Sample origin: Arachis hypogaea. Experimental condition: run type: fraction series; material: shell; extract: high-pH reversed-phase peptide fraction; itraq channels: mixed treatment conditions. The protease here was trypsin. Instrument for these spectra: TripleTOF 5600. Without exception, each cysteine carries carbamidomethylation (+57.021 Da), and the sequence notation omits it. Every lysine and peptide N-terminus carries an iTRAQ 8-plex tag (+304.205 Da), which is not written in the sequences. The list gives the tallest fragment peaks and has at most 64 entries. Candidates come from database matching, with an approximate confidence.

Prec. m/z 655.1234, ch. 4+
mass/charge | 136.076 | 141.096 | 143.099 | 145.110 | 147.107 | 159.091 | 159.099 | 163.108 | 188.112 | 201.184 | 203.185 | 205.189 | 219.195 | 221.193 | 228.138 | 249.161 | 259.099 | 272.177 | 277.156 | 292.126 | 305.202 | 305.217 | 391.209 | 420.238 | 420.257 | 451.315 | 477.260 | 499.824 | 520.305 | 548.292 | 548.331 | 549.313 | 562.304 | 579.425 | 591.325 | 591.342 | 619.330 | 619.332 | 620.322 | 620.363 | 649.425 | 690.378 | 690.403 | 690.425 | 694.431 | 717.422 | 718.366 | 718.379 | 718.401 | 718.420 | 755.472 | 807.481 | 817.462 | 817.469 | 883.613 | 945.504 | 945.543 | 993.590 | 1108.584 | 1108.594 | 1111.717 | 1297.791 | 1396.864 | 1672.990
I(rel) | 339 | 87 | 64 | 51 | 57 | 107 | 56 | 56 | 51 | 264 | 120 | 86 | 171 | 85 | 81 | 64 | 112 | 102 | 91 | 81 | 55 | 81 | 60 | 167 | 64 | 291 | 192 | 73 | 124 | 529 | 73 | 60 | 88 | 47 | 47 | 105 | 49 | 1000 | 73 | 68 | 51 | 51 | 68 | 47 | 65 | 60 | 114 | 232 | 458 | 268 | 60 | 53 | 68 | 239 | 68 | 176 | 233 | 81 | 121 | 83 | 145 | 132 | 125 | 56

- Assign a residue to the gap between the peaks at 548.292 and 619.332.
  The spacing comes out at 71.040. That corresponds to alanine (A), residue mass 71.037.

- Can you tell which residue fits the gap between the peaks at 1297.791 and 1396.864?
  The gap amounts to 99.073; the matching residue is valine (V) at residue mass 99.068.

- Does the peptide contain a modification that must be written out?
  No, there is none to report.

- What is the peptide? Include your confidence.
  DGAAVVQYLVWLDKK 0.99

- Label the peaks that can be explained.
  - 619.332: b4
- 548.292: b3
- 718.401: b5
- 136.076: immonium Y
- 451.315: y1
- 817.469: b6
- 945.543: b7
- 477.260: b2
- 420.238: b1
- 1111.717: y4
- 1297.791: y5
- 1396.864: y6
- 520.305: a3
- 159.091: immonium W
- 591.342: a4
- 277.156: internal-YL
- 562.304: internal-YLVW
- 1108.594: b8
- 292.126: internal-QY
- 548.331: internal-DK
- 499.824: y3++
- 883.613: y2
- 690.403: a5
- 249.161: internal-YL-CO
- 755.472: y7++
- 1672.990: y8
- 690.425: y6-NH3++

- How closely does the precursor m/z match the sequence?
  The m/z should be 655.1425 in theory, so the error is -29.1 ppm.